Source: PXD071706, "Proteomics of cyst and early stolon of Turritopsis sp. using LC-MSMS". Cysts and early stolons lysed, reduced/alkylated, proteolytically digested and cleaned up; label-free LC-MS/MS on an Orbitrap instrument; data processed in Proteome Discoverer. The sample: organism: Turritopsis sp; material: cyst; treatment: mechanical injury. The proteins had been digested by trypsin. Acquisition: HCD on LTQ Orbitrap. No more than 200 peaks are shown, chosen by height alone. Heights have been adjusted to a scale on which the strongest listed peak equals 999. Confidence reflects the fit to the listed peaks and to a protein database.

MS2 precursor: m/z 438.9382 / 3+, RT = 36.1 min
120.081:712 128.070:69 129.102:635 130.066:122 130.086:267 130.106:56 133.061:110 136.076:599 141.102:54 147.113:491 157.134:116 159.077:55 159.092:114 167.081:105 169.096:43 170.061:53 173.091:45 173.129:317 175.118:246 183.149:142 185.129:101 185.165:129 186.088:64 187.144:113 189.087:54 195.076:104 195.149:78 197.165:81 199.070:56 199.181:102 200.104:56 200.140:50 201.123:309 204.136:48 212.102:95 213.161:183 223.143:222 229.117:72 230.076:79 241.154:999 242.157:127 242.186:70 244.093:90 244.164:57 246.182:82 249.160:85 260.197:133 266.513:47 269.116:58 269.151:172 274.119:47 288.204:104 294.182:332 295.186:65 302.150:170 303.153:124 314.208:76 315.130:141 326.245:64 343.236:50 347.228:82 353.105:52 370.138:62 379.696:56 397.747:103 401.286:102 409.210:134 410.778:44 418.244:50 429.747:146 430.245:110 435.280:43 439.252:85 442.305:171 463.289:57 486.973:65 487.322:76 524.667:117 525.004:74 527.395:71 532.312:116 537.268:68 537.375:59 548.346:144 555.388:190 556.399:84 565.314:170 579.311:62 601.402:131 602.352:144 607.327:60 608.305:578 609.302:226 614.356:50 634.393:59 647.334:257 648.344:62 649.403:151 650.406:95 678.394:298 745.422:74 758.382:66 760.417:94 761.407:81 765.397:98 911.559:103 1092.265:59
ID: KTLVLLDNASIK, probability 0.99
Elemental formula: C59H107N15O18 | Precursor mass error: +0.7 ppm | Share of listed intensity explained: 21% | Bond coverage: 8 of 11 | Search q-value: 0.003 | Cleavage: one end was not made by the enzyme
Matched peaks:
ion	m/z
y1-18	129.102
y1	147.113
y4-17^2	201.123
y1-17	130.086
y6	647.334
b5	555.388
b4	442.305
y2	260.197
y5	532.312
y7	760.417
y3	347.228
a5	527.395
y2-18	242.186
b5-18	537.375
y1-18 13C	130.106
b3	343.236